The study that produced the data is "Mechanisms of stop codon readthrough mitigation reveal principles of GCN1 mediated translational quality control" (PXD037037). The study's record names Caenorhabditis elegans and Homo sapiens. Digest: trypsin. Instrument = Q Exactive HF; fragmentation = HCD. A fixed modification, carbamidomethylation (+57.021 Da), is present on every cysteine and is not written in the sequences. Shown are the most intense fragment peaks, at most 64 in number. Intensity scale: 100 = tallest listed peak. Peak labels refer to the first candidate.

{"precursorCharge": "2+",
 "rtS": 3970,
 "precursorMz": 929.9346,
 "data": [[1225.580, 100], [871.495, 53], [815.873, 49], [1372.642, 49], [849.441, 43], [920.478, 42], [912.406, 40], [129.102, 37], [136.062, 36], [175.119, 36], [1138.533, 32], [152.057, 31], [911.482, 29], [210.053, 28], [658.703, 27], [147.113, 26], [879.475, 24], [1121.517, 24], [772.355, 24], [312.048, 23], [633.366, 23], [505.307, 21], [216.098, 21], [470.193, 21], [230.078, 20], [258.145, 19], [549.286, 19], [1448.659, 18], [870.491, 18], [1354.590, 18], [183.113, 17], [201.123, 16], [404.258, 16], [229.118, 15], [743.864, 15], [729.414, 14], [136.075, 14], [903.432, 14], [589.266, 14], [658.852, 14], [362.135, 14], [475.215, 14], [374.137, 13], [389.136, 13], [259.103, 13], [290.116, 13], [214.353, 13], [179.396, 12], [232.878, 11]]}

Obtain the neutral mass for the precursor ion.
The neutral mass is 1857.855 Da, from (m/z − 1.00728) × 2.

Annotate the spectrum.
mz,ion
147.113,y1 +K
404.258,y3 +TR
505.307,y4 +T
633.366,y5 +Q
849.441,y7 +SE
920.478,y8 +A
1138.533,y9 +W(+31.99)
1225.580,y10 +S
1372.642,y11 +F
772.355,y13²⁺ +GN
815.873,y14²⁺ +S
229.118,b2 +LD
129.102,y1-H2O
1121.517,y9-NH3
470.193,b5-NH3
201.123,a2
259.103,internal SGN

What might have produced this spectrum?
* LDSGNFSW(+31.99)ASEQTTRK: 0.90